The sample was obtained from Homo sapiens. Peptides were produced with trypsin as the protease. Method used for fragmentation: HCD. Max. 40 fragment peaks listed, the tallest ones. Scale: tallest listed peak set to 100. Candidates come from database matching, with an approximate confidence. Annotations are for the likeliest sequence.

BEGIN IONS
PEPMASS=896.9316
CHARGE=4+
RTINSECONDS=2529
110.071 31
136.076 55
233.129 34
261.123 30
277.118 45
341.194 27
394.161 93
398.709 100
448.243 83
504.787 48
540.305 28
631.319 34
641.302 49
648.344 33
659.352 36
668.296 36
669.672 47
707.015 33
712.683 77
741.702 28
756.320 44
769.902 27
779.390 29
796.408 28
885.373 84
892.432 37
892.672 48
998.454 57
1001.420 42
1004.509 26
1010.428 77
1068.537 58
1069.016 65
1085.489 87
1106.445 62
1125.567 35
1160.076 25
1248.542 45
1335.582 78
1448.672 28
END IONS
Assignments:
  341.19 y3
  641.30 y6
  756.32 y7
  885.37 y8
  998.45 y9
  1085.49 y10
  1248.54 y11
  1335.58 y12
  668.30 y12^2
  1448.67 y13
  659.35 b5
  796.41 b6
  398.71 b6^2
  448.24 b7^2
  504.79 b8^2
  540.31 b9^2
  648.34 b11^2
  769.90 b13^2
  669.67 b18^3
  712.68 b19^3
  779.39 b21^3
  1160.08 b21-NH3^2
  892.43 p-NH3^4
  110.07 Imm-H
  136.08 Imm-Y
Proposed sequence: REPLYHVIATDKDEGPNAEISYSIEDGNEHGK picked at isotope +1 60%; else REPLYHVIATDKDEGPN(deam)AEISYSIEDGNEHGK 30%
A deamidated peptide is hard to tell from a heavier isotope of the unmodified one.
Protein: Protocadherin Fat 1 (FAT1, Q14517)